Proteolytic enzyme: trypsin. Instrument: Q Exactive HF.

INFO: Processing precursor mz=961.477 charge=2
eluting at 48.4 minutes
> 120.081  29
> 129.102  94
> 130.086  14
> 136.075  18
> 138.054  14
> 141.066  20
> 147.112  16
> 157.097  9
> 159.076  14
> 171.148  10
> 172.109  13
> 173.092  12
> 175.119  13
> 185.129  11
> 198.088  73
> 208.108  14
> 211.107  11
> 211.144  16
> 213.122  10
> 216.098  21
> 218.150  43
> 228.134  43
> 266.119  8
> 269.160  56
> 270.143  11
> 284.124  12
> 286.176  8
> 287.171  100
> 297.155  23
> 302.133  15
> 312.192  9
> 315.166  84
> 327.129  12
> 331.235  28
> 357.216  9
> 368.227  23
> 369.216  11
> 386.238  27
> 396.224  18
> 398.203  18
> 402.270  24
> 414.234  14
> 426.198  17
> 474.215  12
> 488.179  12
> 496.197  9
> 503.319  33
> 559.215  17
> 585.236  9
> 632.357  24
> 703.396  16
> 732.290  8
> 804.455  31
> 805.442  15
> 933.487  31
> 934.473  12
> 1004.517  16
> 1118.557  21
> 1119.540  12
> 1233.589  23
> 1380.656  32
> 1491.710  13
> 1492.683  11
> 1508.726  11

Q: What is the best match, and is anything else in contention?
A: GTGVVQFDNAETAETAIAK
Confidence: 0.99
Other candidates: -

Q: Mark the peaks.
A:
m/z 120.081: Imm-F
m/z 129.102: y1-H2O
m/z 130.086: y1-NH3
m/z 141.066: b2-H2O
m/z 147.112: y1
m/z 157.097: internal GV
m/z 159.076: b2
m/z 173.092: internal TA
m/z 185.129: internal AI
m/z 198.088: b3-H2O
m/z 216.098: b3
m/z 218.150: y2
m/z 228.134: internal VQ
m/z 284.124: internal AET-H2O
m/z 286.176: internal TAI
m/z 287.171: a4
m/z 297.155: b4-H2O
m/z 302.133: internal AET
m/z 315.166: b4
m/z 331.235: y3
m/z 386.238: a5
m/z 396.224: b5-H2O
m/z 402.270: y4
m/z 414.234: b5
m/z 503.319: y5
m/z 632.357: y6
m/z 703.396: y7
m/z 804.455: y8
m/z 933.487: y9
m/z 1004.517: y10
m/z 1118.557: y11
m/z 1233.589: y12
m/z 1380.656: y13
m/z 1491.710: y14-NH3
m/z 1508.726: y14